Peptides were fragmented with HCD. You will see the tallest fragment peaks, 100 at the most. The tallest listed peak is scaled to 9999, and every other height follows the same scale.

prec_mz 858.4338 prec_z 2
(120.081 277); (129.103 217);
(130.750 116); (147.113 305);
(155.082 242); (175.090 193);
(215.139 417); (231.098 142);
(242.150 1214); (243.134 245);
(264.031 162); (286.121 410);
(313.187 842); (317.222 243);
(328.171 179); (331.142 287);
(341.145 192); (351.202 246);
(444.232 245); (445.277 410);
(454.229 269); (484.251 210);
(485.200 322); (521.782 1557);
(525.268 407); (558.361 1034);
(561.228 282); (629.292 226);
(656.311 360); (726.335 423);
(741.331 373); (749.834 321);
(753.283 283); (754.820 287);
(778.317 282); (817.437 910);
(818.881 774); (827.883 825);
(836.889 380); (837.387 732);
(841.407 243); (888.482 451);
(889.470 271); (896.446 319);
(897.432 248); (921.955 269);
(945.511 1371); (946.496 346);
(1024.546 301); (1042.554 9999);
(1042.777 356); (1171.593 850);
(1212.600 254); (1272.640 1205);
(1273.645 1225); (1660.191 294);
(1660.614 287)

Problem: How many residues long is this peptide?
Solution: 18 residues in total.

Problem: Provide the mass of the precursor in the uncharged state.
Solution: M = (m/z − 1.00728) × 2 = 1714.853 Da.

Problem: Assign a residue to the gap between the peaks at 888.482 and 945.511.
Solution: The gap is 57.029, which matches glycine (G), residue mass 57.021.

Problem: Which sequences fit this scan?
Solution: GAIAMTEPGAGSDLQGIK (firm, 99%)

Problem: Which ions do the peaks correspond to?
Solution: 1042.554 y11 | 521.782 y11^2 | 945.511 y10 | 1273.645 y13 M+1 | 242.150 b3 | 1272.640 y13 | 558.361 y5 | 817.437 y8 | 1171.593 y12 | 313.187 b4 | 888.482 y9 | 445.277 y4 | 656.311 b7-H2O | 485.200 int. PGAGSD | 147.113 y1 | 1024.546 y11-H2O | 444.232 b5 | 317.222 y3 | 155.082 int. PG | 129.103 y1-H2O | 231.098 int. TE

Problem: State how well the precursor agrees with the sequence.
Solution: Compared with the calculated m/z (858.4353), the error amounts to -1.7 ppm.